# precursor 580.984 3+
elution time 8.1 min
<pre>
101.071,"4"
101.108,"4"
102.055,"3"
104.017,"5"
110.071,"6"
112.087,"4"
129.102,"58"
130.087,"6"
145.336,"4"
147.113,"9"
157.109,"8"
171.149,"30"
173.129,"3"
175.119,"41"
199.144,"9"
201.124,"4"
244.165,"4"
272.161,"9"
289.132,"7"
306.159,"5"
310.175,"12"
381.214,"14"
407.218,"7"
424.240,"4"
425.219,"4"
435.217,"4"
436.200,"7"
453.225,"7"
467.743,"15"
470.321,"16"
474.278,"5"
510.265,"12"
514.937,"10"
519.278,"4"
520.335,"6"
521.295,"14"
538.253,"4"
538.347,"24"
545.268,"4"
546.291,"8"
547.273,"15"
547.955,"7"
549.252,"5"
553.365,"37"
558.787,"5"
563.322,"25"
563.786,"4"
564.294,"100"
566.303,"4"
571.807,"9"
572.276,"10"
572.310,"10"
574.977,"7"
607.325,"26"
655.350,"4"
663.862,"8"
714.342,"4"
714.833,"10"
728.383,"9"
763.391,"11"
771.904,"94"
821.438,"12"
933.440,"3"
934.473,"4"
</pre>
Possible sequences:
* VVSELPKDRQDKNGR, probability 0.99
Mods: none
Chemical formula: C72H125N25O25
Calculated monoisotopic mass: 1739.9278 Da
Bonds covered: 7 of 14
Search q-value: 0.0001
Protein match: Glycosyl hydrolase family 98 putative carbohydrate-binding module domain-containing protein (Amuc_0026, B2UL84)
Location: 355-369
Organism: Akkermansia muciniphila
What each peak is:
* 771.904 = y13^2+
* 175.119 = y1
* 171.149 = a2
* 607.325 = y10^2+
* 821.438 = y14^2+
* 763.391 = y13-NH3^2+
* 572.276 = y5-NH3
* 514.937 = y13^3+
* 199.144 = b2
* 728.383 = y12^2+
* 663.862 = y11^2+
* 157.109 = y1-H2O
* 574.977 = parent-H2O^3+
* 474.278 = y4
* 101.071 = Imm-Q
* 112.087 = Imm-R-NH3
* 655.350 = y11-NH3^2+
* 101.108 = Imm-K
* 102.055 = Imm-E

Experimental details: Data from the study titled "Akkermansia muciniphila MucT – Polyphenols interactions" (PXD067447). Source species: Akkermansia muciniphila ATCC BAA-835. The proteins were cleaved with trypsin. Spectra were acquired by HCD fragmentation; the instrument was Orbitrap Exploris 480.